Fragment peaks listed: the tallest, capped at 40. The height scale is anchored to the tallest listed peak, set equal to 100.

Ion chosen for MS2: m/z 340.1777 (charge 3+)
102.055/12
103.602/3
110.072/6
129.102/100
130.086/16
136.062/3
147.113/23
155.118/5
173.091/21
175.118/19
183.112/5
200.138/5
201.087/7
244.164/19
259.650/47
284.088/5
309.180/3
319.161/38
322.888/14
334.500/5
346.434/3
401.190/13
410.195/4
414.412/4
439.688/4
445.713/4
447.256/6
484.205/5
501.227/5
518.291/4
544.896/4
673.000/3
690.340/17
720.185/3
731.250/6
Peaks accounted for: 147.113 is y1+ | 319.161 is y3+ | 447.256 is y4+ | 518.291 is y5+ | 259.650 is y5++ | 690.340 is y7+ | 410.195 is y8++ | 445.713 is y9++ | 200.138 is b2+ | 501.227 is b5+ | 129.102 is y1-H2O+ | 130.086 is y1-NH3+ | 401.190 is y8-H2O++ | 183.112 is b2-NH3+ | 484.205 is b5-NH3+ | 334.500 is precursor-NH3+++ | 173.091 is int AE-CO | 201.087 is int AE | 102.055 is imm(E)
Best candidate: KAEGDAKGDK
Estimated confidence: 0.90
PTMs: none
Molecular formula: C41H71N13O17
Calculated monoisotopic mass: 1017.5091 Da
Bond coverage: 7 of 9
Observed mass: 1017.511 Da
Order taken from the database: G4-D5, G8-D9

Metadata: Sample: Homo sapiens. The sample: material: cell line; strain: OVCA433. Precursors were fragmented using HCD.